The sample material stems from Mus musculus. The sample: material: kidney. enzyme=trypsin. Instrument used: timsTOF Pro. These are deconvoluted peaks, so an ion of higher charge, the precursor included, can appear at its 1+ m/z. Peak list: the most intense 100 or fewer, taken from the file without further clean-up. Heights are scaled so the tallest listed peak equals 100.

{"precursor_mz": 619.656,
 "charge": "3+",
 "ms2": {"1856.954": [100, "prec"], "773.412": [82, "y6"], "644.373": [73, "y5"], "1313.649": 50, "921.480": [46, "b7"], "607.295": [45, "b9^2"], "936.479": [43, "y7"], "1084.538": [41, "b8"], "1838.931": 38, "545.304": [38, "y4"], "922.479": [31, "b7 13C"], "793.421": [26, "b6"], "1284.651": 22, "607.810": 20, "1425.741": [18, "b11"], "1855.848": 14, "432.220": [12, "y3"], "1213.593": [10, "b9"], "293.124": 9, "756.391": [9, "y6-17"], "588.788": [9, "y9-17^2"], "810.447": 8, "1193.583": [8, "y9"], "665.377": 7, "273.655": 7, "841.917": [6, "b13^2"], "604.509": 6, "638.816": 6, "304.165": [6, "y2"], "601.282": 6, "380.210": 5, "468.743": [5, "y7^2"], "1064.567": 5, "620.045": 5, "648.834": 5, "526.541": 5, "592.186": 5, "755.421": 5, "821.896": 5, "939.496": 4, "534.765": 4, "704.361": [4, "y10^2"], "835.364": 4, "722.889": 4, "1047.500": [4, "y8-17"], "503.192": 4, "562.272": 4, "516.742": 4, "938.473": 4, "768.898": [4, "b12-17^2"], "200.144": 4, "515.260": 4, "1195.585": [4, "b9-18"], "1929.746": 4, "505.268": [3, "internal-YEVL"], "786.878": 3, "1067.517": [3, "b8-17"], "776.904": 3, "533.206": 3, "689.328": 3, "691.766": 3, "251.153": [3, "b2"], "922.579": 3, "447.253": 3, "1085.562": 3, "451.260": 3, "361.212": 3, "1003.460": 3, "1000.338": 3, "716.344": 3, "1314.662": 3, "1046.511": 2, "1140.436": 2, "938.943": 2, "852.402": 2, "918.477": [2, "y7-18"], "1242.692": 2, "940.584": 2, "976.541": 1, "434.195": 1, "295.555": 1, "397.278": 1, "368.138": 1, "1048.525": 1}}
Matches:
1) LHQAK[hydroxyisobutyryl]EQYEVLQER | 90%
PTMs: hydroxyisobutyrylation on K5
Molecular formula: C81H129N23O27
Theoretical neutral mass: 1855.9428 Da
Share of listed intensity explained: 65%
Cleavages seen: 11 of 13
Source protein: Microtubule-actin cross-linking factor 1, isoforms 1/2/3/4 (Macf1, Q9QXZ0)
Precursor neutral mass: 1855.946 Da
Stretches of unproven order: L1-H2, Q3-A4